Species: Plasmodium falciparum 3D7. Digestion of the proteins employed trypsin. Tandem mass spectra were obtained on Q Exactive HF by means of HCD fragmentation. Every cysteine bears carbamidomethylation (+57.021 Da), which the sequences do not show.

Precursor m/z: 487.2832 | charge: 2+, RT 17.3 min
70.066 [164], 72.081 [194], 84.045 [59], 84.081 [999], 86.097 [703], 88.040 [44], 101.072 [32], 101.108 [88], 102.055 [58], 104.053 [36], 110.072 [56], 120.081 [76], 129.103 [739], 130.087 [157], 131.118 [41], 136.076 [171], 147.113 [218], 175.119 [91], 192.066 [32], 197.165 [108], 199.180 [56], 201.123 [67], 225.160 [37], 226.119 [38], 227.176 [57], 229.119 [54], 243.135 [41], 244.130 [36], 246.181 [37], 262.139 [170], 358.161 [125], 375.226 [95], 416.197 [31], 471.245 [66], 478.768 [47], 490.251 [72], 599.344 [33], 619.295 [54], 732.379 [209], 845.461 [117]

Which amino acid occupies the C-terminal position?
Lysine, written K.

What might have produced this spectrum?
KLLEDIDK
Assignment confidence: 0.99

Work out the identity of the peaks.
84.045: E-H2O immonium
84.081: K-NH3 immonium
86.097: L/I immonium
88.040: D immonium
101.108: a1
102.055: E immonium
129.103: y1-H2O
130.087: y1-NH3
147.113: y1
225.160: b2-NH3
244.130: y2-H2O
262.139: y2
358.161: int(LED)
375.226: y3
471.245: int(LLED)
478.768: precursor-NH3^2
490.251: y4
599.344: b5
619.295: y5
732.379: y6
845.461: y7

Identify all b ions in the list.
b5.